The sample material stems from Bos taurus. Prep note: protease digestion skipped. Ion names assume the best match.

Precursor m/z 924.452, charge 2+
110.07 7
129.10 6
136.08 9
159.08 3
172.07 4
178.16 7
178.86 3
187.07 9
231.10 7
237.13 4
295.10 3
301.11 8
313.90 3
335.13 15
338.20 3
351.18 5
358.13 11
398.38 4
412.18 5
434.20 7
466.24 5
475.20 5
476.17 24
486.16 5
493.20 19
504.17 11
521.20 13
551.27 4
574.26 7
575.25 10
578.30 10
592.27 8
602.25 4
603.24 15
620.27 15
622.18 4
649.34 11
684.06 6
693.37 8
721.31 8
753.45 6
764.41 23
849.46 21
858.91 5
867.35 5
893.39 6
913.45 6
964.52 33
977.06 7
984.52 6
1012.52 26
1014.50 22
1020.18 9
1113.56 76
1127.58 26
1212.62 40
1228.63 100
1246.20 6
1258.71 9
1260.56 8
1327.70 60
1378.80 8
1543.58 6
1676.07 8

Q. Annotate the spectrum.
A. 466.24 (y4+); 693.37 (y6+); 764.41 (y7+); 964.52 (y9+); 1127.58 (y10+); 1228.63 (y11+); 1327.70 (y12+); 187.07 (b2+); 301.11 (b3+); 358.13 (b4+); 521.20 (b5+); 620.27 (b6+); 721.31 (b7+); 504.17 (b5-NH3+); 602.25 (b6-H2O+); 603.24 (b6-NH3+); 867.35 (b8-NH3+); 159.08 (a2+); 493.20 (a5+); 592.27 (a6+); 172.07 (int NG); 237.13 (int HV); 335.13 (int NGY); 351.18 (int NHV); 434.20 (int NGYV); 110.07 (imm. H); 136.08 (imm. Y)

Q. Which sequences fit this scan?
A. GENGYVTYSIANLNHVP, 99%

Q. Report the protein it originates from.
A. FAT atypical cadherin 1 (FAT1, A0A3Q1M5W5), residues 493 to 509.

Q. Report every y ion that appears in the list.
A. y4, y6, y7, y9, y10, y11 and y12.